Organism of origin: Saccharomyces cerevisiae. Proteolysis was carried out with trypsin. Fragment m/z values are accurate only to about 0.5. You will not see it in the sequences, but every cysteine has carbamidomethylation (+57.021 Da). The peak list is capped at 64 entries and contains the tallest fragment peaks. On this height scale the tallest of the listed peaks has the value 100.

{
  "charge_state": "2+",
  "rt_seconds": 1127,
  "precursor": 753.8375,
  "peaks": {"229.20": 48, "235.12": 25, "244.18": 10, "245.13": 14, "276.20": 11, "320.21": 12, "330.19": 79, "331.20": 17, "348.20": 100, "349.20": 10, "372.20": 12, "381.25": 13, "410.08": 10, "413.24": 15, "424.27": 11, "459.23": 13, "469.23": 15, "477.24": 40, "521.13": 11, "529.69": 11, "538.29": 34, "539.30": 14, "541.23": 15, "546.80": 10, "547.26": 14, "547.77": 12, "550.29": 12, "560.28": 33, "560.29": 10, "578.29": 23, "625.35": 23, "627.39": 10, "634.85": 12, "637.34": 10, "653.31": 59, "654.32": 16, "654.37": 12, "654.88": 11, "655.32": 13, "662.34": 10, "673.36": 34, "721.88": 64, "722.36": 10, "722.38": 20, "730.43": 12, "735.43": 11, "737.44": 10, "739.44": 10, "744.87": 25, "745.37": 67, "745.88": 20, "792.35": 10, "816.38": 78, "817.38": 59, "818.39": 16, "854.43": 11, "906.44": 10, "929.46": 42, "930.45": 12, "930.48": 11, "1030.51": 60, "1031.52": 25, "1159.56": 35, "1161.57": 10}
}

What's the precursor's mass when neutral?
Result 1505.660 Da; calc: (m/z − 1.00728) × 2.

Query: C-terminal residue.
The residue is lysine (K).

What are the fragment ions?
235.12 b2, 276.20 y2, 320.21 a3, 330.19 b3-H2O, 348.20 b3, 459.23 b4-H2O, 477.24 b4, 538.29 y4, 539.30 y4 13C, 550.29 a5, 560.28 b5-H2O, 578.29 b5, 653.31 y5, 654.32 y5 13C, 673.36 b6-H2O, 744.87 p-H2O^2+, 816.38 y6, 854.43 b7, 929.46 y7, 930.45 y7 13C, 1030.51 y8, 1031.52 y8 13C, 1159.56 y9

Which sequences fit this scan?
M[Oxidation]SIETLYDDFEK, 99%

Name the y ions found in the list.
y2, y4, y5, y6, y7, y8 and y9.

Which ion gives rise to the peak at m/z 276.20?
For m/z 276.20, the assignment is y2: the last 2 residues (EK), charge 1+.

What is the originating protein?
Oligomycin resistance ATP-dependent permease YOR1 (YOR1, P53049), residues 148 to 159.